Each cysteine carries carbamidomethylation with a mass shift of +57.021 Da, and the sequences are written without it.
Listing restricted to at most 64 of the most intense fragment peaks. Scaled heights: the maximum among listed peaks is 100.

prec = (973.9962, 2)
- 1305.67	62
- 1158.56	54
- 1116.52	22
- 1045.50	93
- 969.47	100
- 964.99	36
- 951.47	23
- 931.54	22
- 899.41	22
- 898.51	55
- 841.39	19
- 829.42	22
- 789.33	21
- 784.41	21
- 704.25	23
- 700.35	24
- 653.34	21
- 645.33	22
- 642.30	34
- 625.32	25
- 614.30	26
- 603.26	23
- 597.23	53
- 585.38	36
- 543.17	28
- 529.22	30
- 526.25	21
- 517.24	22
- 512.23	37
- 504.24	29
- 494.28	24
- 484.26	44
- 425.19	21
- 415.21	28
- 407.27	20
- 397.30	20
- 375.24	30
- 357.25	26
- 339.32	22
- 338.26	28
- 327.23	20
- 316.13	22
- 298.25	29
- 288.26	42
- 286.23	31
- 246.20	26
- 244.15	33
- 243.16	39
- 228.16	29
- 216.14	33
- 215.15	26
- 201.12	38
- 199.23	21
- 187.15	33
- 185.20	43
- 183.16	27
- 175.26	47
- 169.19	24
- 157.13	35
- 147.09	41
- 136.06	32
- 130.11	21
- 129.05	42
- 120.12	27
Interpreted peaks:
y9 1045.50
y11 1305.67
y8 898.51
y10 1158.56
a2 129.05
y1 147.09
b5-NH3 512.23
prec-H2O++ 964.99
b2 157.13
b6 642.30
b3 286.23
y3 375.24
b5 529.22
y4 504.24
y2-H2O 228.16
b4 415.21
imm F 120.12
y3-H2O 357.25
y2 246.20
a6 614.30
b6-NH3 625.32
y5 603.26
y6 704.25
y8 13C 899.41
y11++ 653.34
b7 789.33
b4-H2O 397.30
y7 841.39
Best hit: VGEENIFIFGHTVEEVK (firm, 99%)
Mods: none
Formula: C89H135N21O28
Monoisotopic mass: 1945.9785 Da
Backbone bonds with an ion: 15 of 16
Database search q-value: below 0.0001
Order not fixed by the main ion series: V1-G2

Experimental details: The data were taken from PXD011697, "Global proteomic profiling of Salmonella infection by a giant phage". Sample source (organism): Salmonella phage SPN3US. Experimental condition: material: cells; medium: M9CA medium with glucose. Digest: trypsin. The instrument was Orbitrap Fusion Lumos. Fragment m/z values are accurate only to about 0.5.